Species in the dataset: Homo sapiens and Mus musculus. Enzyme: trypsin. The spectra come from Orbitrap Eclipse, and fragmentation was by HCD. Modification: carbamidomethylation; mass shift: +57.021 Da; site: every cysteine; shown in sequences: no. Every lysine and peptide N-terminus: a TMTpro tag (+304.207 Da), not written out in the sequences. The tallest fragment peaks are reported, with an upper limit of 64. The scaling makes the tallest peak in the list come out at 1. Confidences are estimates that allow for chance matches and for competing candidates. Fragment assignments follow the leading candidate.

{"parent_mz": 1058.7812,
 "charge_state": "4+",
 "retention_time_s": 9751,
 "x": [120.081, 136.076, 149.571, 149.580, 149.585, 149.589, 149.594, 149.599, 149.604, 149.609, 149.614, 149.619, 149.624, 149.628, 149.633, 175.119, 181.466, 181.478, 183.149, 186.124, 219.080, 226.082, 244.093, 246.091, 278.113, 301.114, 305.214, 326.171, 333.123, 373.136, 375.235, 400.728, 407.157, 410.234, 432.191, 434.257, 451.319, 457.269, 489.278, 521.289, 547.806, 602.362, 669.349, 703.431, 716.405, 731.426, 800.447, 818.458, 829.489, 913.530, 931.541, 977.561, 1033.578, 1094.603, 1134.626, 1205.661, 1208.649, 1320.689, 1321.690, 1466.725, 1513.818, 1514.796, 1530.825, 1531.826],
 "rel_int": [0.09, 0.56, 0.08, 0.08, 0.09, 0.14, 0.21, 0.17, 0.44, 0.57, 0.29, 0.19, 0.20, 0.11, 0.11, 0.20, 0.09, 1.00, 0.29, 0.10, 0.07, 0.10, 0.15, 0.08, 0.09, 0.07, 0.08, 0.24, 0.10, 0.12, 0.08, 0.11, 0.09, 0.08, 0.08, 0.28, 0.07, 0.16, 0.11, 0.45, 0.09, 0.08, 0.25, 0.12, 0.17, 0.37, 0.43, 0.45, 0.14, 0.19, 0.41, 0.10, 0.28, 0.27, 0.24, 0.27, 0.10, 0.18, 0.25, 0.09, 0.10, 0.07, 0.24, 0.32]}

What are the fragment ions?
y1 +R (175.119); y3 +SL (375.235); y4 +N (489.278); y5 +I (602.362); y6 +N (716.405); y7 +I (829.489); y9 +GF (1033.578); y10 +T (1134.626); y11 +A (1205.661); y12 +D (1320.689); y14 +PI (1530.825); b1 +E (434.257); b2 +S (521.289); b4 +PL (731.426); b5 +S (818.458); b6 +L (931.541); b7 +Y (1094.603); b8 +N (1208.649); b10 +EE (1466.725); b5-H2O (800.447); b6-H2O (913.530); a4 (703.431); internal SM (219.080); internal NE-H2O (226.082); internal NE (244.093); internal MN (246.091); internal YN (278.113); internal QGD (301.114); internal PID (326.171); internal SMN (333.123); internal NEE (373.136); internal YNE (407.157); internal VSMN (432.191); imm. F (120.081); imm. Y (136.076); cleaved tag (305.214); y12 M+1 (1321.690); y14 M+1 (1531.826)

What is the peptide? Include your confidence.
ESPLSLYNEELVSMNVQGDYEPIDATGFININSLR
Reliability: near certain, 99%